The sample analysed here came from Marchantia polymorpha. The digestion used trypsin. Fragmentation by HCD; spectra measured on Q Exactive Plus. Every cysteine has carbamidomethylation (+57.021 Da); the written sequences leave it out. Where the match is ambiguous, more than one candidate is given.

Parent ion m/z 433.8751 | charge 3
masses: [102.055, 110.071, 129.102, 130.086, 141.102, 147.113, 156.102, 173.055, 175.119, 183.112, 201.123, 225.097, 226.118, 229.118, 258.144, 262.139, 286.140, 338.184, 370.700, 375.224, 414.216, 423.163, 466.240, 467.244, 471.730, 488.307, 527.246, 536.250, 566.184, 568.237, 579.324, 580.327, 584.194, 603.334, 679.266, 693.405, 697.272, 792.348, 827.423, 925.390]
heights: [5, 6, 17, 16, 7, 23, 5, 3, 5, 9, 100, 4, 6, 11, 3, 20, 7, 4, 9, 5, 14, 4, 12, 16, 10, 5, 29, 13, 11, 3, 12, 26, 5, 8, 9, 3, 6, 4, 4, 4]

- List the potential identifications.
  DLEDSHDLIDK (99%)

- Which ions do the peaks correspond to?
  y1 147.113, y2 262.139, y3 375.224, y4 488.307, y5 603.334, y6++ 370.700, y7 827.423, y7++ 414.216, y8++ 471.730, y9++ 536.250, b2 229.118, b6 697.272, b8 925.390, y1-H2O 129.102, y1-NH3 130.086, y9-H2O++ 527.246, b6-H2O 679.266, a2 201.123, internal-SH 225.097, immonium E 102.055, immonium H 110.071

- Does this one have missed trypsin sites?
  Zero missed sites.

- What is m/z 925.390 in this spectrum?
  m/z 925.390 corresponds to b8, i.e. the first 8 residues (DLEDSHDL), charge 1+.